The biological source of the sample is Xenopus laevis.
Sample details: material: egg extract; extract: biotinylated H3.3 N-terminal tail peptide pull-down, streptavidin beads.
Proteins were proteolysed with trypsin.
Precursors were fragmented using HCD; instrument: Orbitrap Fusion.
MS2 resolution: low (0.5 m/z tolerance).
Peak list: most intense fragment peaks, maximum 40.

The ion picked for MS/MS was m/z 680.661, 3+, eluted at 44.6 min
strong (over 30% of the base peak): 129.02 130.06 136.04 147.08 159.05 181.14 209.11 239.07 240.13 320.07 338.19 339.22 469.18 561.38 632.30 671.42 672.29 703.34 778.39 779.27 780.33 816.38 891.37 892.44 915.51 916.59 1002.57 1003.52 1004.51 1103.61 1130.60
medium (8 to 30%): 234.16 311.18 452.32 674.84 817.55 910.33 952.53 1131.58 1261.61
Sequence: HAEMYFMQSVIRPESSK (0.99)
Mods: none
Chemical formula: C89H138N24O27S2
Explained intensity: 51%
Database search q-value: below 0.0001
Protein match: ecdysoneless Cell cycle regulator S homeolog isoform X1 (ecd.S, A0A1L8FF12)
Species: Xenopus laevis
Order not shown by the fragments: H1-A2, R12-S15
Peak labels:
b2 209.11
b6 779.27
b5 632.30
y1-H2O 129.02
y7 816.38
y9 1002.57
y15++ 916.59
b3 338.19
a2 181.14
y1 147.08
y10 1130.60
y6 703.34
b4 469.18
b3-H2O 320.07
y8 915.51
Imm-Y 136.04
p-H2O+++ 674.84
y11 1261.61
y10 isotope 1131.58
y2 234.16
b7 910.33
y7 isotope 817.55